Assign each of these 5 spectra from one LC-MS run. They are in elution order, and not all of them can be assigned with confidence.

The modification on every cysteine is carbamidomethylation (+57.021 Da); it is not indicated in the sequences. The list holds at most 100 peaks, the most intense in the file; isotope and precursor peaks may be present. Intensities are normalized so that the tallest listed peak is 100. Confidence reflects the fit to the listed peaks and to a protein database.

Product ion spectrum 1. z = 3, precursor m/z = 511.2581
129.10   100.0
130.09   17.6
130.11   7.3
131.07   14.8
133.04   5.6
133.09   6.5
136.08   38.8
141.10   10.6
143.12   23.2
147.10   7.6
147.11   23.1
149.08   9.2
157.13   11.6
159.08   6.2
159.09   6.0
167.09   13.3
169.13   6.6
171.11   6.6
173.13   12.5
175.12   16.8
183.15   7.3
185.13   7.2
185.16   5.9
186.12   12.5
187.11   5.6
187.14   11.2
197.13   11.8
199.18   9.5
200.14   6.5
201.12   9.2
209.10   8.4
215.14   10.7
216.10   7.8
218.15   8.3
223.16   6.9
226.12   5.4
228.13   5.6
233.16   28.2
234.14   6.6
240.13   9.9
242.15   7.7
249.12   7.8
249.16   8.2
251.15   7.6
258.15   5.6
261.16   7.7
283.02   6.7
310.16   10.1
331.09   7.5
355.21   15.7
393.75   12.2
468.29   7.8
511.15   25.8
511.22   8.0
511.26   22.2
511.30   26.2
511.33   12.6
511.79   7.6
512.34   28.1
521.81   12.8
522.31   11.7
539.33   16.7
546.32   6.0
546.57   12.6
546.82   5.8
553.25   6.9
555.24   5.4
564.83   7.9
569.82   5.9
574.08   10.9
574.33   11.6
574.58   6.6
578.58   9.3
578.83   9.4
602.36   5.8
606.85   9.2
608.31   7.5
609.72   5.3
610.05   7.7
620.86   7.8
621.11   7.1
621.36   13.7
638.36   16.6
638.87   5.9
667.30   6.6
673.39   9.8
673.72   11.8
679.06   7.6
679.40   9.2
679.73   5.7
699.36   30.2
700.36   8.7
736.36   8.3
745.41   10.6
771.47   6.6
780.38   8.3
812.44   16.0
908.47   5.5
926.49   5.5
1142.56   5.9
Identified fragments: no ion series assigned
Likeliest peptide: unidentified

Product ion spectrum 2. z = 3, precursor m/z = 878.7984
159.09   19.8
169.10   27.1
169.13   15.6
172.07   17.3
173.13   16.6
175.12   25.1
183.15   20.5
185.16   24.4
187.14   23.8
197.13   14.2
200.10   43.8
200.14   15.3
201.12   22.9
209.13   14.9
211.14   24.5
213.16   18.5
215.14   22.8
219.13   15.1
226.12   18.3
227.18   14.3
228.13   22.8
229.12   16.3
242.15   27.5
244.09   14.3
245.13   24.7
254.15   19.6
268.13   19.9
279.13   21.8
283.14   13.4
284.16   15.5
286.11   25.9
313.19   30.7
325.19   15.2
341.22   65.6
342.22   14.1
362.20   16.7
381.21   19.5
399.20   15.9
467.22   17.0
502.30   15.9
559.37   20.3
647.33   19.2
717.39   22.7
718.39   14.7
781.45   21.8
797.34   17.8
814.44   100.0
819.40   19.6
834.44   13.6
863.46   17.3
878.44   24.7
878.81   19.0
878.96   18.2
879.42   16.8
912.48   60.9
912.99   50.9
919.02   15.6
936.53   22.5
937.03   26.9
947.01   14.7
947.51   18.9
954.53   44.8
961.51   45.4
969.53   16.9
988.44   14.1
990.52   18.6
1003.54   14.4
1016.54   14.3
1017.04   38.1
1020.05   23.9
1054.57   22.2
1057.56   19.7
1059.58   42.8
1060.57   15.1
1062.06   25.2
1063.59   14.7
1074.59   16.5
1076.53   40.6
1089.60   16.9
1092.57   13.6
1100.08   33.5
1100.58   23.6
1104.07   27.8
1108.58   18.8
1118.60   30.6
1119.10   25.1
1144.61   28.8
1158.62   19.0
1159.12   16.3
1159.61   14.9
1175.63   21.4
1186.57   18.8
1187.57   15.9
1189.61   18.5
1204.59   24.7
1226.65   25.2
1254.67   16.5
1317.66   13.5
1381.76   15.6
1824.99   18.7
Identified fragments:
y4 362.20
y7 +GLD 647.33
y10 +VML 990.52
y11 +V 1089.60
y12 +H 1226.65
y18++ 912.48
y21++ +DAL 1062.06
y22++ +L 1118.60
b2 +NG 172.07
b3 +N 286.11
b4 +I 399.20
b17-H2O++ 863.46
y18++ 13C 912.99
y22++ 13C 1119.10
Likeliest peptide: NGNILDALPSQATLHVVMLGLDSAGK (90%)
Elemental formula: C114H192N32O37S
Precursor mass error: -4.3 ppm
Bonds covered: 10 of 25
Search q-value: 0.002

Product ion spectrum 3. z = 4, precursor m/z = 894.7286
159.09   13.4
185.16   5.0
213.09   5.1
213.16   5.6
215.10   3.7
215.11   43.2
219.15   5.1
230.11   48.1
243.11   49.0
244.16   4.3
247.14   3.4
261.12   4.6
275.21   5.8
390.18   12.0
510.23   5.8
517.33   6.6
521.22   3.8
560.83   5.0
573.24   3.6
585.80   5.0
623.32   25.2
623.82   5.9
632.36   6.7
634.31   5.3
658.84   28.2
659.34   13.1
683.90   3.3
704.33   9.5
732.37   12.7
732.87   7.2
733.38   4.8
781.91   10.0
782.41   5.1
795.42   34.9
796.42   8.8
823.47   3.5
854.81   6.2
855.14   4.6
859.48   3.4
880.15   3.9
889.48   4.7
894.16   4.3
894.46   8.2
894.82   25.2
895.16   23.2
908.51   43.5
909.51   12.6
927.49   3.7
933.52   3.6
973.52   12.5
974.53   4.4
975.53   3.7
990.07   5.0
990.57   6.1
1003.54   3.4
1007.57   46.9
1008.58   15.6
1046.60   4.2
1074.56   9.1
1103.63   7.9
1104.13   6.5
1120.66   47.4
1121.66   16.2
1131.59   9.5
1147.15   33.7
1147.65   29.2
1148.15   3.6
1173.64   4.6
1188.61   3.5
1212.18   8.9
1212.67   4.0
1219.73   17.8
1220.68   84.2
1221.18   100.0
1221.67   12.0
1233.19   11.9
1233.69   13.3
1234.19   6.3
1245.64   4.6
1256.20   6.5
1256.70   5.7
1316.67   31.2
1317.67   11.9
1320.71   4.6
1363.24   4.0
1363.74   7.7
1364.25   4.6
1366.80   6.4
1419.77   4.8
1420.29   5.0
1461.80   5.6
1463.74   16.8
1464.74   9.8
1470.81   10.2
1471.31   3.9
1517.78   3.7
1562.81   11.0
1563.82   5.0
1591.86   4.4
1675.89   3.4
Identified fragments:
y2 +KK 275.21
y4 +EI 517.33
y5 +D 632.36
y6 +Y 795.42
y7 +L 908.51
y8 +V 1007.57
y9 +L 1120.66
y9++ 560.83
y10 +V 1219.73
y11 +F 1366.80
y11++ 683.90
y17++ 933.52
y18++ +L 990.07
y19++ +I 1046.60
y20++ +N 1103.63
y21++ +S 1147.15
y22++ +F 1220.68
y23++ +A 1256.20
y22-NH3++ 1212.18
a2 230.11
int VL-CO 185.16
int VL 213.16
int FV-CO 219.15
int FV 247.14
int LYDE 521.22
y6 13C 796.42
y7 13C 909.51
y18++ 13C 990.57
y8 13C 1008.58
y20++ 13C 1104.13
y9 13C 1121.66
y21++ 13C 1147.65
y21++ 13C2 1148.15
y22-NH3++ 13C 1212.67
y22++ 13C 1221.18
y23++ 13C 1256.70
Likeliest peptide: QEGTGAFFK(+42.01)GAFSNILRGTGGAFVLVLYDEIKK (80%); else (+42.01)-QEGTGAFFKGAFSNILRGTGGAFVLVLYDEIKK (15%)

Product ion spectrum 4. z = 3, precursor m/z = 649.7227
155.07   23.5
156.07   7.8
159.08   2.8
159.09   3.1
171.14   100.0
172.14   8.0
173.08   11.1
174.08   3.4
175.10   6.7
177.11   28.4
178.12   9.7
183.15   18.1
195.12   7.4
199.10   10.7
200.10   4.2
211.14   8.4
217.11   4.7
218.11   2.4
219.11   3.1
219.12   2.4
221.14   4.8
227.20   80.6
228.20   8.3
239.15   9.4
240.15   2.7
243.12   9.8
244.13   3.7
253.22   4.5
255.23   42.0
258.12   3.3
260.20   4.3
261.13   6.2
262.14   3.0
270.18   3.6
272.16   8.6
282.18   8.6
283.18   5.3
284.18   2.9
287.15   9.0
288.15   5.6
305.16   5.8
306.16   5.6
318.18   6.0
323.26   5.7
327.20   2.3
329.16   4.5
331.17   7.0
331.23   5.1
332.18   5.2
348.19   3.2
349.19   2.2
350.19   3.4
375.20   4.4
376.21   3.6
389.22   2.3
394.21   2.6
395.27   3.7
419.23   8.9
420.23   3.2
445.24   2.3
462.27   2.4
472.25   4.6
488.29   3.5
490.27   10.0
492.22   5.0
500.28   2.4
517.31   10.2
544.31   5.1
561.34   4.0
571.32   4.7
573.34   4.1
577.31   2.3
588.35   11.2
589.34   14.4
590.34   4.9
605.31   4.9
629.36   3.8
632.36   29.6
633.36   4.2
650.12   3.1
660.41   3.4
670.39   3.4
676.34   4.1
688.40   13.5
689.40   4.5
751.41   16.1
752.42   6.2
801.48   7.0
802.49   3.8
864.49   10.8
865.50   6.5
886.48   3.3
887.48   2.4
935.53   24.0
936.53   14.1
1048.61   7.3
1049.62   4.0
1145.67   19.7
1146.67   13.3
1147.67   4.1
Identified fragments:
y2 +LK 260.20
y3 +A 331.23
y4 +W 517.31
y5 +A 588.35
y6 +Y 751.41
y7 +L 864.49
y8 +A 935.53
y9 +I 1048.61
y10 +P 1145.67
y10++ 573.34
b2 +TG 159.08
b3 +L 272.16
b4 +F 419.23
b5 +A 490.27
b6 +V 589.34
b7 +V 688.40
b8 +L 801.48
y4-NH3 500.28
b5-H2O 472.25
b6-H2O 571.32
b7-H2O 670.39
a5 462.27
a6 561.34
a7 660.41
int AVV 270.18
int PIA 282.18
int GLF 318.18
int AWA 329.16
int ALY 348.19
int GLFA 389.22
int LPIA 395.27
int YAWA 492.22
int PIALYA 629.36
imm W 159.09
b4 13C 420.23
b6 13C 590.34
b7 13C 689.40
y6 13C 752.42
b8 13C 802.49
y7 13C 865.50
y8 13C 936.53
y9 13C 1049.62
y10 13C 1146.67
y10 13C2 1147.67
Likeliest peptide: TGLFAVVLPIALYAWALK at M+1 (90%)
Elemental formula: C98H152N20O21
Bonds covered: 15 of 17

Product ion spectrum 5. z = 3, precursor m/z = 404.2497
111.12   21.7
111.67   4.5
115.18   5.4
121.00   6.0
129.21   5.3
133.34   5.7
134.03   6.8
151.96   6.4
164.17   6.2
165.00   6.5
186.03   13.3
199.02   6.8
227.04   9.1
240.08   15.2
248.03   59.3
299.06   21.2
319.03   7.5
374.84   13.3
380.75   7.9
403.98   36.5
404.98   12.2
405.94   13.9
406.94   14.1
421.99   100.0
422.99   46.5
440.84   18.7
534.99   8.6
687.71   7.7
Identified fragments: no ion series assigned
Likeliest peptide: unidentified

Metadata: The sample was taken from Drosophila melanogaster. Sample details: material: ovary; genotype: transgenic Zucchini-TurboID; treatment: bait: Zucchini-TurboID; extract: streptavidin-enriched biotinylated peptides. Cleaved with trypsin. MS instrument: Orbitrap Eclipse | fragmentation: HCD.